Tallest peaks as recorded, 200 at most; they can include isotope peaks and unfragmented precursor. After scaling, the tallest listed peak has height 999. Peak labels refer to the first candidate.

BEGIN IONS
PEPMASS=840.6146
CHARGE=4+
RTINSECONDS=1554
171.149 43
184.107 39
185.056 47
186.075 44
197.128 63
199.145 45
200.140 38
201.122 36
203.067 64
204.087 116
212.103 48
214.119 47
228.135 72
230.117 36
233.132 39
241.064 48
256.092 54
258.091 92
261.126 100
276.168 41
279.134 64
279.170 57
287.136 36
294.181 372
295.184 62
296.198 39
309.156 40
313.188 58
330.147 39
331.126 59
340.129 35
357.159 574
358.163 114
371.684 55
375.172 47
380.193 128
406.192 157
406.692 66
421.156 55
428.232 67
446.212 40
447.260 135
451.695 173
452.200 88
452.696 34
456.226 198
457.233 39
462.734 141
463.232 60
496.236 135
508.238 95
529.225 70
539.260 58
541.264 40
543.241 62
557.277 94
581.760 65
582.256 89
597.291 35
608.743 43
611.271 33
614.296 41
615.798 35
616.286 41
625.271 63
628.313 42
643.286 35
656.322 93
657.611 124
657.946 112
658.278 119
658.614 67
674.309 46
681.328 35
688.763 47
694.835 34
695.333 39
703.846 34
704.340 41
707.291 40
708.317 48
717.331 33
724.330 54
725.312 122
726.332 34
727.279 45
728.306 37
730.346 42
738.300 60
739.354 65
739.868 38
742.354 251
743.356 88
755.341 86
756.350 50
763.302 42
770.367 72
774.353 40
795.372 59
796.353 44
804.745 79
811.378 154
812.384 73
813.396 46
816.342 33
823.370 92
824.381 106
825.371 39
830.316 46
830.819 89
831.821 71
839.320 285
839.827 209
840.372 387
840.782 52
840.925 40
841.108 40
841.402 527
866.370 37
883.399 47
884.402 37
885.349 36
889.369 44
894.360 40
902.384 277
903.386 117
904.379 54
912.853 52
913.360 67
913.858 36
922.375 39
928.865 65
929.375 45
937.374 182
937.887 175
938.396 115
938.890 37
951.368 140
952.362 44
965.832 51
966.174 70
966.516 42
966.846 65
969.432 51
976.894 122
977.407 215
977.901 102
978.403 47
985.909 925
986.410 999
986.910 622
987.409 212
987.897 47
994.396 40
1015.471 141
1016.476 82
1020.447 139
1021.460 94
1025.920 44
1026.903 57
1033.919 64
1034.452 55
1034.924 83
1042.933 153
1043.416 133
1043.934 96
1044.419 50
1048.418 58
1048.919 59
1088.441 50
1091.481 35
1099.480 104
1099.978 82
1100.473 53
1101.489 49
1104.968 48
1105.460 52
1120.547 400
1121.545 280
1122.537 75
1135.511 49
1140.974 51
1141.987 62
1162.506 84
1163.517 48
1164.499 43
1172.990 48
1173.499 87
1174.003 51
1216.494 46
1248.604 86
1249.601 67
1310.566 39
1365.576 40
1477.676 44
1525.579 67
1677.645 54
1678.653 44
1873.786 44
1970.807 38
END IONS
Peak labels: [(294.181, "y2"), (496.236, "y4"), (755.341, "y6"), (883.399, "y7"), (1020.447, "y8"), (1365.576, "y11"), (763.302, "y12^2"), (1873.786, "y15"), (937.374, "y15^2"), (1970.807, "y16"), (985.909, "y16^2"), (657.611, "y16^3"), (1042.933, "y17^2"), (1099.480, "y18^2"), (1172.990, "y19^2"), (258.091, "b2"), (357.159, "b3"), (456.226, "b4"), (557.277, "b5"), (614.296, "b6"), (742.354, "b7"), (902.384, "b8"), (1015.471, "b9"), (1162.506, "b10"), (922.375, "b23^3"), (866.370, "y7-NH3"), (928.865, "y15-NH3^2"), (976.894, "y16-H2O^2"), (977.407, "y16-NH3^2"), (1033.919, "y17-H2O^2"), (539.260, "b5-H2O"), (885.349, "b8-NH3"), (428.232, "a4"), (171.149, "int VV-CO"), (184.107, "int NP-CO"), (185.056, "int SD-H2O"), (197.128, "int PV"), (199.145, "int VV"), (200.140, "int LN-CO"), (201.122, "int VT"), (203.067, "int SD"), (212.103, "int NP"), (228.135, "int LN"), (233.132, "int LM[Oxidation]-CO"), (261.126, "int LM[Oxidation]"), (287.136, "int TGQ"), (296.198, "int PVV"), (309.156, "int NPP"), (375.172, "int M[Oxidation]LN"), (421.156, "int C[Carbamidomethyl]LM[Oxidation]"), (446.212, "int PPNH"), (295.184, "y2+i"), (358.163, "b3+i"), (457.233, "b4+i"), (657.946, "y16^3+i"), (658.278, "y16^3+2i"), (658.614, "y16^3+3i"), (743.356, "b7+i"), (756.350, "y6+i"), (884.402, "y7+i"), (903.386, "b8+i"), (929.375, "y15-NH3^2+i"), (977.901, "y16-NH3^2+i"), (978.403, "y16-NH3^2+2i"), (986.410, "y16^2+i"), (986.910, "y16^2+2i"), (987.409, "y16^2+3i"), (1016.476, "b9+i"), (1099.978, "y18^2+i"), (1100.473, "y18^2+2i"), (1163.517, "b10+i"), (1173.499, "y19^2+i"), (1174.003, "y19^2+2i")]
Matches:
1. C[Carbamidomethyl]PVVTGQC[Carbamidomethyl]LM[Oxidation]LNPPNHC[Carbamidomethyl]ETDHQC[Carbamidomethyl]VSDFK (confidence 0.98)
Calculated monoisotopic mass: 3358.4298 Da
Cleavages seen: 20 of 27
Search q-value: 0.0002
Protein: Antileukoproteinase (SLPI, M3Z1R4)
Position in protein: 89-116
Neutral mass: 3358.429 Da
Residues the ladder does not order: C1-P2, P14-H16, E18-D20, S25-D26, F27-K28

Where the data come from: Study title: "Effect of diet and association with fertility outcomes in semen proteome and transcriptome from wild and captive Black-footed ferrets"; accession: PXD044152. The specimen is from Mustela nigripes. Experimental condition: material: semen (pooled by diet group); method: C18 nanoLC 60 min, Orbitrap Exploris 480, data-dependent acquisition. Proteolysis: trypsin.